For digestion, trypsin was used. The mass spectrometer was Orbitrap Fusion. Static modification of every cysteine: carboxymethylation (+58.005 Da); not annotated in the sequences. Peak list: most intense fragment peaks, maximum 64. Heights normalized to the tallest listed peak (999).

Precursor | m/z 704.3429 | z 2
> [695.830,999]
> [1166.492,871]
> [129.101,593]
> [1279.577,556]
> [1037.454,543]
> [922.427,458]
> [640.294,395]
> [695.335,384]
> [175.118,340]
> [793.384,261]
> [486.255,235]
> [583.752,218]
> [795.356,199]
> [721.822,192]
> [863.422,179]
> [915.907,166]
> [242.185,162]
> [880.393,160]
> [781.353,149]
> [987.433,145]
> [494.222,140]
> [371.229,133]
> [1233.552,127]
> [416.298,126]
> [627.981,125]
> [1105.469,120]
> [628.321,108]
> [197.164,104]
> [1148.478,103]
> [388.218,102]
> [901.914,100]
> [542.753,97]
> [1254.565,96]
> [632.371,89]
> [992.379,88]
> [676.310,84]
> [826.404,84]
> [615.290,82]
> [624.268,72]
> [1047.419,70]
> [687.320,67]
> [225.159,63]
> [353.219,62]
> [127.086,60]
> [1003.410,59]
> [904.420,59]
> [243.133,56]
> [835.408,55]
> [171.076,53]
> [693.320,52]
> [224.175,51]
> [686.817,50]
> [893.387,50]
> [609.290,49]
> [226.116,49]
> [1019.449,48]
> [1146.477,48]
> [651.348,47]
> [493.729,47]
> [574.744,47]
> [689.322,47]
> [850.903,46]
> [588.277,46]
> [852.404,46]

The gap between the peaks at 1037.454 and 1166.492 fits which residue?
Between the peaks lies a gap of 129.038, matching glutamate (E), for which the residue mass is 129.043.

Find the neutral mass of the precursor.
1406.671 Da, the result of (m/z minus 1.00728) times 2.

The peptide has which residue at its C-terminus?
The residue is arginine (R).

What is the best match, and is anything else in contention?
KLEDECSELKR (near certain)

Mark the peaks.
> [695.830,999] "precursor-NH3^2"
> [1166.492,871] "y9"
> [129.101,593] "none"
> [1279.577,556] "y10"
> [1037.454,543] "y8"
> [922.427,458] "y7"
> [640.294,395] "y10^2"
> [695.335,384] "precursor-H2O^2"
> [175.118,340] "y1"
> [793.384,261] "y6"
> [486.255,235] "b4"
> [583.752,218] "y9^2"
> [795.356,199] "none"
> [721.822,192] "none"
> [863.422,179] "none"
> [915.907,166] "none"
> [242.185,162] "b2"
> [880.393,160] "none"
> [781.353,149] "none"
> [987.433,145] "none"
> [494.222,140] "none"
> [371.229,133] "b3"
> [1233.552,127] "b10"
> [416.298,126] "y3"
> [627.981,125] "none"
> [1105.469,120] "b9"
> [628.321,108] "none"
> [197.164,104] "none"
> [1148.478,103] "y9-H2O"
> [388.218,102] "none"
> [901.914,100] "none"
> [542.753,97] "none"
> [1254.565,96] "none"
> [632.371,89] "y5"
> [992.379,88] "b8"
> [676.310,84] "none"
> [826.404,84] "none"
> [615.290,82] "b5"
> [624.268,72] "none"
> [1047.419,70] "none"
> [687.320,67] "none"
> [225.159,63] "b2-NH3"
> [353.219,62] "b3-H2O"
> [127.086,60] "none"
> [1003.410,59] "none"
> [904.420,59] "y7-H2O"
> [243.133,56] "int. LE"
> [835.408,55] "none"
> [171.076,53] "none"
> [693.320,52] "none"
> [224.175,51] "b2-H2O"
> [686.817,50] "none"
> [893.387,50] "none"
> [609.290,49] "none"
> [226.116,49] "none"
> [1019.449,48] "y8-H2O"
> [1146.477,48] "none"
> [651.348,47] "none"
> [493.729,47] "none"
> [574.744,47] "y9-H2O^2"
> [689.322,47] "none"
> [850.903,46] "none"
> [588.277,46] "none"
> [852.404,46] "none"

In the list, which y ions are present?
y1, y3, y5, y6, y7, y8, y9 and y10.